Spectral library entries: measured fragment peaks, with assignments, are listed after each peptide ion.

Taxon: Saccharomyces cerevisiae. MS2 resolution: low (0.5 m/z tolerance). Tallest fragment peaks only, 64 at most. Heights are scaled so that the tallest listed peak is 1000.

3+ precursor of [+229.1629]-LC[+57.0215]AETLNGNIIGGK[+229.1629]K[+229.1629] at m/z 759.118
230.22|109; 343.26|139 (b1); 376.27|164 (y1); 424.33|294 (y4(2+)); 450.35|87; 480.87|322 (y5(2+)); 503.37|158 (b2); 520.34|153
537.48|148 (y6(2+)); 544.88|213 (b8(2+)); 545.70|113; 546.50|153 (a3); 574.38|134 (b3); 592.97|107 (b9-H2O(2+)); 594.54|89 (y7(2+)); 623.05|199 (y8(2+))
633.49|77; 649.77|77; 658.56|314 (b10(2+)); 679.96|206 (y9(2+)); 693.84|121; 703.45|378 (b4); 723.13|178; 726.09|74
728.87|119; 732.46|85; 736.73|158 (y10(2+)); 744.45|228; 747.40|209; 753.43|149 (precursor-H2O(3+)); 772.19|113 (b13(2+)); 787.05|403 (y11(2+))
790.77|207 (y3); 804.49|324 (b5); 805.72|86; 821.36|80; 822.14|194; 847.62|967 (y4); 848.76|176 (y4 M+1); 851.65|125 (y12(2+))
878.44|338; 887.11|260 (y13(2+)); 906.99|184; 917.50|244 (b6); 950.81|323 (b14(2+)); 958.46|155; 959.51|208; 960.84|746 (y5)
967.25|487 (y14(2+)); 971.89|152; 1023.82|344; 1031.52|123 (b7); 1050.47|93; 1051.26|210; 1052.07|168; 1052.74|162
1059.51|1000; 1060.46|562; 1061.30|886; 1073.76|83 (y6); 1202.53|217 (b9); 1203.53|109 (b9 M+1); 1315.60|125 (b10); 1428.74|79 (b11)
Confidence: high

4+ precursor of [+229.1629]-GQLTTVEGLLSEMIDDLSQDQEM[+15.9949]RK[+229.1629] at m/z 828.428
299.98|43; 508.23|82 (b8(2+)); 526.15|61; 527.04|41; 565.00|195 (b9(2+)); 590.43|82 (y7(2+)); 621.27|126 (b10(2+)); 621.91|111
633.97|195 (y8(2+)); 635.55|54; 653.57|76; 656.31|54; 664.85|58; 665.70|38; 690.35|47; 691.23|118
720.62|146 (b12-H2O(2+)); 728.73|49; 729.53|33; 748.16|97 (y10(2+)); 762.98|36; 791.31|38; 793.94|37; 795.23|34
796.80|33; 800.63|33; 801.49|53; 803.98|31; 805.37|149 (y11(2+)); 806.23|185; 807.53|46; 809.76|47
811.00|95; 813.49|32; 820.07|60; 851.44|53 (b14(2+)); 854.09|31; 862.19|190 (y12(2+)); 863.03|77; 915.27|42
927.91|157 (y13(2+)); 958.01|44; 979.26|53; 980.11|108; 991.58|32; 992.22|56; 993.09|57; 1015.39|56
1016.36|36; 1017.06|33; 1023.50|31; 1027.27|68; 1036.43|1000; 1067.23|57; 1072.79|49; 1073.55|31
1083.06|47; 1092.83|73; 1128.61|47 (b9); 1129.61|65; 1177.84|49; 1186.35|266; 1241.70|39; 1242.75|35
Confidence: high

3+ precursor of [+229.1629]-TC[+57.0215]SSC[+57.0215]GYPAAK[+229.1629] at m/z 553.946
169.22|16; 193.14|14; 240.02|12; 299.31|13; 307.54|16; 308.29|1000 (y4(2+)); 376.23|134 (y1); 377.29|14 (y1 M+1)
389.93|33 (y5(2+)); 396.34|30; 441.75|77 (b6(2+)); 446.32|12; 447.25|221 (y2); 448.20|32 (y2 M+1); 465.02|71; 500.23|15
509.19|206; 509.88|32; 514.23|49 (b7-H2O(2+)); 518.32|142 (y3); 519.38|15 (y3 M+1); 522.27|11; 523.28|875 (b7(2+)); 527.22|11
532.68|13; 535.68|101; 541.29|11; 542.27|13; 545.11|39; 547.90|13; 562.96|16; 571.88|137 (b8(2+))
607.36|153 (b9(2+)); 614.58|54; 615.37|772 (y4); 616.36|104 (y4 M+1); 642.89|162 (b10(2+)); 686.65|11; 751.71|13; 821.63|12
825.36|22 (b5); 830.58|11; 882.34|195 (b6); 883.66|45; 1045.40|333 (b7); 1046.50|123 (b7 M+1)
Confidence: high

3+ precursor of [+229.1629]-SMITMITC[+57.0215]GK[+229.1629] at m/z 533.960
230.21|144; 231.21|36; 262.05|26; 297.20|179 (y3(2+)); 338.69|26; 347.70|383 (y4(2+)); 348.48|29; 376.33|139 (y1)
388.23|92 (b5-H2O(2+)); 395.29|52; 397.31|82 (b5(2+)); 404.36|91 (y5(2+)); 432.30|27; 433.32|665 (y2); 434.32|55 (y2 M+1); 439.70|22
453.86|641 (b6(2+)); 458.26|72; 459.32|55; 460.56|23; 469.69|28; 482.74|24; 490.10|33; 491.35|57
495.41|276 (b7-H2O(2+)); 497.76|52; 504.38|916 (b7(2+)); 506.29|26; 511.83|77; 513.04|68; 516.09|73; 518.41|30
519.90|1000; 522.04|74; 523.04|23; 523.72|23; 525.01|146; 527.92|262 (precursor-H2O(3+)); 528.61|31; 561.36|40 (b3)
567.34|96; 574.62|33; 575.42|475 (b8-H2O(2+) or y3-H2O); 584.26|43 (b8(2+)); 592.25|21; 593.41|472 (y3); 608.31|28; 609.34|54
612.91|57 (b9(2+)); 662.35|46 (b4); 694.39|270 (y4); 695.50|42 (y4 M+1); 708.37|29; 709.39|41; 724.34|25; 725.40|43
726.35|82; 793.36|217 (b5); 794.43|28 (b5 M+1); 906.48|203 (b6); 907.49|54 (b6 M+1); 909.40|28; 911.44|25; 1007.49|66 (b7)
Confidence: high